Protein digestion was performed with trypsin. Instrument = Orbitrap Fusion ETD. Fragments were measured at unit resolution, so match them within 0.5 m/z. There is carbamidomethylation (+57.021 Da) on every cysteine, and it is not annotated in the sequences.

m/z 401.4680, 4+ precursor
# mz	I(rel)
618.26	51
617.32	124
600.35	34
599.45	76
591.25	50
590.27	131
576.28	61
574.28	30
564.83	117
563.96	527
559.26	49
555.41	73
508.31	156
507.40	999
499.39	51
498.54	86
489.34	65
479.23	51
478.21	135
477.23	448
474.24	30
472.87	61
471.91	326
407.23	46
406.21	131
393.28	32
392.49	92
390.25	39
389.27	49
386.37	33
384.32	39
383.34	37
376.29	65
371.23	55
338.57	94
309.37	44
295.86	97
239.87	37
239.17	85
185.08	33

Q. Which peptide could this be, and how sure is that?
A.
1. KLEKAENEALAMQK, 0.99

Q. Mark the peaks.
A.
* 239.17 = y4(2+)
* 295.86 = y5(2+)
* 338.57 = b9(3+)
* 371.23 = b3
* 406.21 = y3
* 471.91 = b8(2+)
* 477.23 = y4
* 478.21 = y4+i
* 498.54 = b9-18(2+)
* 507.40 = b9(2+)
* 563.96 = b10(2+)
* 590.27 = y5
* 591.25 = y5+i
* 599.45 = b11(2+)